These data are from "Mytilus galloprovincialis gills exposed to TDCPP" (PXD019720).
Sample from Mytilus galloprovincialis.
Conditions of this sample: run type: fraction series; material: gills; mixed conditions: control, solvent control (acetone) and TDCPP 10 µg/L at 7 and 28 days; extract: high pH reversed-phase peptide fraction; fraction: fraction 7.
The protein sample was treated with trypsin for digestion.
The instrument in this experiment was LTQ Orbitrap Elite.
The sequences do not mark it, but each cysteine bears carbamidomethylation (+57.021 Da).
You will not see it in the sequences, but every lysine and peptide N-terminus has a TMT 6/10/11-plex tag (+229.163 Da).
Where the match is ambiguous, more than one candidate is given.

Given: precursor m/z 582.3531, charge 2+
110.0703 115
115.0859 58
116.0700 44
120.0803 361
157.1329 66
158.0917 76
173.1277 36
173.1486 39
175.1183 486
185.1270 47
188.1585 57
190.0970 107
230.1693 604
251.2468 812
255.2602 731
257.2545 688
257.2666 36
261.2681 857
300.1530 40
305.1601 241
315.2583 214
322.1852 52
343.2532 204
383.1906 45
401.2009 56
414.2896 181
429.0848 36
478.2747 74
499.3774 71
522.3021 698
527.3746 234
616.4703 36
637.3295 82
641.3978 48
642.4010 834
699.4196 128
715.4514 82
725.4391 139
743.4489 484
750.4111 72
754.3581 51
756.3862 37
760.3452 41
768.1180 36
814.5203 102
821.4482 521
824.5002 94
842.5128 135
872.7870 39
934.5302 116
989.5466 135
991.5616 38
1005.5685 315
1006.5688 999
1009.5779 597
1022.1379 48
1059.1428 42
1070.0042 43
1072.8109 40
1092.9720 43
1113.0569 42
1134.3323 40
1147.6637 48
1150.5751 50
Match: IALDTVFR [confident, 99%]
PTMs: only the fixed ones | Elemental formula: C51[13C]4H91N12[15N]O14 | Calculated mass: 1162.6913 Da | Precursor mass error: +0.3 ppm | Explained intensity: 48% | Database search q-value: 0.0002 | Residues whose order the peaks leave open: none
Assigned peaks:
  120.0803 imm F
  157.1329 internal-AL-CO
  158.0917 y1-NH3
  175.1183 y1
  185.1270 internal-AL
  230.1693 cleaved tag
  300.1530 internal-ALD
  305.1601 y2-NH3
  315.2583 a1
  322.1852 y2
  343.2532 b1
  401.2009 internal-ALDT
  414.2896 b2
  499.3774 a3
  522.3021 y4
  527.3746 b3
  637.3295 y5
  642.4010 b4
  715.4514 a5
  725.4391 b5-H2O
  743.4489 b5
  750.4111 y6
  814.5203 a6
  821.4482 y7
  824.5002 b6-H2O
  842.5128 b6